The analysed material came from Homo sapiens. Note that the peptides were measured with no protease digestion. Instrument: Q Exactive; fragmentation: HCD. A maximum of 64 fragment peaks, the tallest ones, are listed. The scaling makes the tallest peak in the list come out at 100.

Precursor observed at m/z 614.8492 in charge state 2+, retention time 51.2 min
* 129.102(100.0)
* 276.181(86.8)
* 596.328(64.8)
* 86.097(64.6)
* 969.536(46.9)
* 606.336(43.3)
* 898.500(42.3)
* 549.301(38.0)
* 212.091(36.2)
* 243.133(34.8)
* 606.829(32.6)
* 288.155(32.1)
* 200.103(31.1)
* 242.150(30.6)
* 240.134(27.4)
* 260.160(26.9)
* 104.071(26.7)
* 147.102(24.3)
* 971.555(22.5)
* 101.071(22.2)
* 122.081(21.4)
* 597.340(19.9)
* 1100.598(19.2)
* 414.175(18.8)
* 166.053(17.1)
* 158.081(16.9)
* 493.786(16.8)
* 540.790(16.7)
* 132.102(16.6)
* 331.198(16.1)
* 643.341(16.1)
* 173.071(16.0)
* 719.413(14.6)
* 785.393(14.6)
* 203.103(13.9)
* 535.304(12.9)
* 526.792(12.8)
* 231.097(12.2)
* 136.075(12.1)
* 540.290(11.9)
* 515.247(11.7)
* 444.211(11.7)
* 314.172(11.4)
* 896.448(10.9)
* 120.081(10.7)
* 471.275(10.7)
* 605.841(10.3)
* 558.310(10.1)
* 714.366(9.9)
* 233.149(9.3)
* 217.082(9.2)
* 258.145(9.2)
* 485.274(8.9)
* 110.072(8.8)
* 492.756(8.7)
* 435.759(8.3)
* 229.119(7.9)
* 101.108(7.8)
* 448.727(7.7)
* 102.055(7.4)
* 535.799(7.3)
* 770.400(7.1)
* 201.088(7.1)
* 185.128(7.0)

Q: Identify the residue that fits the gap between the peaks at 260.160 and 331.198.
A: The gap is 71.038, which matches alanine (A), residue mass 71.037.

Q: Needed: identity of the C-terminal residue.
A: L/I, leucine or isoleucine.

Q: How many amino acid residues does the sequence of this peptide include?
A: 12 residues.

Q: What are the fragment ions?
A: 86.097 = immonium L/I; 101.071 = immonium Q; 101.108 = a1; 102.055 = immonium E; 132.102 = y1; 240.134 = b2-H2O; 242.150 = y2-H2O; 243.133 = y2-NH3; 258.145 = b2; 260.160 = y2; 314.172 = y3-NH3; 331.198 = y3; 444.211 = b4; 485.274 = b10²⁺; 515.247 = b5; 540.790 = b11-NH3²⁺; 549.301 = b11²⁺; 605.841 = prec-H2O²⁺; 606.336 = prec-NH3²⁺; 643.341 = b6; 898.500 = b9; 969.536 = b10; 971.555 = y10; 1100.598 = y11

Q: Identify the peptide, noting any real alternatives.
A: KEADAKAAIAQL (0.99)

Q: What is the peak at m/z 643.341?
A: m/z 643.341 is due to b6, that is, the first 6 residues (KEADAK), charge 1+.